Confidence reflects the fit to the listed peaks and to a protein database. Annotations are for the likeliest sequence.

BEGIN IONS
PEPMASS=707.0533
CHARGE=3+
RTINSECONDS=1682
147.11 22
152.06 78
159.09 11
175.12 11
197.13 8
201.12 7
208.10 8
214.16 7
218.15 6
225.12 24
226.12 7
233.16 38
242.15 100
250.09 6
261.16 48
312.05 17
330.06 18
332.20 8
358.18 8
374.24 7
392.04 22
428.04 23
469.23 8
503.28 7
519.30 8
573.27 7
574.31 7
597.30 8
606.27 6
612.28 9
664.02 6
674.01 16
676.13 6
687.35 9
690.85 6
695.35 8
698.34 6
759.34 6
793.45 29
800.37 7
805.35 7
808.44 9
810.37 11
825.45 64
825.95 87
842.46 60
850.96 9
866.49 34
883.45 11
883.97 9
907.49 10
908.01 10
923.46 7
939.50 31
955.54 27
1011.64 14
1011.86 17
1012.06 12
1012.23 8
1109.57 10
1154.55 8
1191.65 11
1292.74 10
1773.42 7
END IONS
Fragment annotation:
m/z 147.11: y1 +K
m/z 261.16: y2 +N
m/z 374.24: y3 +I
m/z 503.28: y4 +E
m/z 842.46: y7 +PLE
m/z 955.54: y8 +L
m/z 825.45: y14^2+
m/z 939.50: y16^2+ +ID
m/z 242.15: b2 +IQ
m/z 519.30: y9-NH3^2+
m/z 793.45: y14-CH4SO^2+
m/z 225.12: b2-NH3
m/z 214.16: a2
m/z 358.18: internal PM(ox)I
m/z 469.23: internal PLEE
m/z 695.35: internal PM(ox)ITHV
m/z 825.95: y14^2+ isotope
Rank 1: IQIDPM(ox)ITHVLPLEEINK (confident)
Elemental formula: C95H159N23O29S; Monoisotopic mass: 2118.1395 Da; Error: -0.7 ppm; Intensity explained: 49%; Organism: Caulobacter vibrioides; Residues the ladder does not order: I1-Q2, I3-D4, P5-V10, P12-E14

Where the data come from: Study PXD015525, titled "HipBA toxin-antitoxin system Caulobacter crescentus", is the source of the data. The sample material stems from Caulobacter vibrioides NA1000. Experimental condition: strain: NA1000; material: cells; genotype: wild type; time: exponential phase; medium: PYE; extract: SCX fraction, IMAC phosphopeptide enrichment. Protein cleavage by trypsin. Instrument: Q Exactive; fragmentation: HCD.